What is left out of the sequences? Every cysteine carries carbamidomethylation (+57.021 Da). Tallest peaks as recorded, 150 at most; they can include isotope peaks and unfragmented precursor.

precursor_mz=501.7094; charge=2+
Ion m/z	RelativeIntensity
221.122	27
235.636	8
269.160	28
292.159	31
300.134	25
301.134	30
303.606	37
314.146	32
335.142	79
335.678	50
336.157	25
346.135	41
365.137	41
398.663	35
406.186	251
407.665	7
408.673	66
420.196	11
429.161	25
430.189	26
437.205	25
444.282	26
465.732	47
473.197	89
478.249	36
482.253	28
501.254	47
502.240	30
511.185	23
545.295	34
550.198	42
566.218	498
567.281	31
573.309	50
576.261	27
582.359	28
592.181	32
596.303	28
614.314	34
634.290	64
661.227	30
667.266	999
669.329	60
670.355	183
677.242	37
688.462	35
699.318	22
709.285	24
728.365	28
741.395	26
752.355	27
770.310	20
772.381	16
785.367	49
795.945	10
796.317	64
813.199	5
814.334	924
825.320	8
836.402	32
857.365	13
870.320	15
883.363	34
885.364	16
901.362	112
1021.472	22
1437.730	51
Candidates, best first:
  TSFTCACR	0.99
Molecular formula: C39H63N13O14S2
Precursor error: -1.6 ppm
Share of listed intensity explained: 60%
Cleavages seen: 5 of 7
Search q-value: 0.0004
Taxon: Homo sapiens
Order taken from the database: A6-R8
Ions assigned: 667.266: y5; 814.334: y6; 566.218: y4; 406.186: y3; 901.362: y7; 796.317: y6-H2O; 398.663: y6-H2O²⁺; 883.363: y7-H2O; 336.157: b3; 437.205: b4; 407.665: y6²⁺

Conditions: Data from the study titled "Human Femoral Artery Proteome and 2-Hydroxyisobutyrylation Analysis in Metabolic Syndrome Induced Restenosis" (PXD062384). Sample: Homo sapiens. The protease used was trypsin. Analysis was carried out on timsTOF Pro. Fragment peaks have been charge-reduced to 1+ wherever their charge could be determined.